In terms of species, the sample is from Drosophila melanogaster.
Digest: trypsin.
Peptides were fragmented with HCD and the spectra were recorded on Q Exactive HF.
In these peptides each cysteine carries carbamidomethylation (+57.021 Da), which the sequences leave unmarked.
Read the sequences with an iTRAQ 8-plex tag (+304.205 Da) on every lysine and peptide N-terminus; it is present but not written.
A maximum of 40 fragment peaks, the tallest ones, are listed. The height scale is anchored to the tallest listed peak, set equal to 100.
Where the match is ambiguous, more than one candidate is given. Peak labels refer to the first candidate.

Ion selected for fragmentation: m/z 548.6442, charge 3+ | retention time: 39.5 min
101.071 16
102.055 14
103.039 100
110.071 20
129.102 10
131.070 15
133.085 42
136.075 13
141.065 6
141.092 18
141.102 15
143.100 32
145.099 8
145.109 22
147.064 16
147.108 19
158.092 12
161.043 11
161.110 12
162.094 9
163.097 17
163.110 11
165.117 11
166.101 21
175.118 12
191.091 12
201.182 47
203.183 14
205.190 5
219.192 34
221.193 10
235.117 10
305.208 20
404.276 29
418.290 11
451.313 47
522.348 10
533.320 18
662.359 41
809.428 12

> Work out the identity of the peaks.
y_1 451.313 | y_2 522.348 | b_1 404.276 | b_2 533.320 | b_3 662.359 | b_4 809.428 | immonium E 102.055 | cleaved tag 305.208

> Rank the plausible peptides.
VEEFAGANAK (confident)

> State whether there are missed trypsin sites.
Count: 0.

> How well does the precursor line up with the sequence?
Expected m/z 548.6453; deviation -2.0 ppm.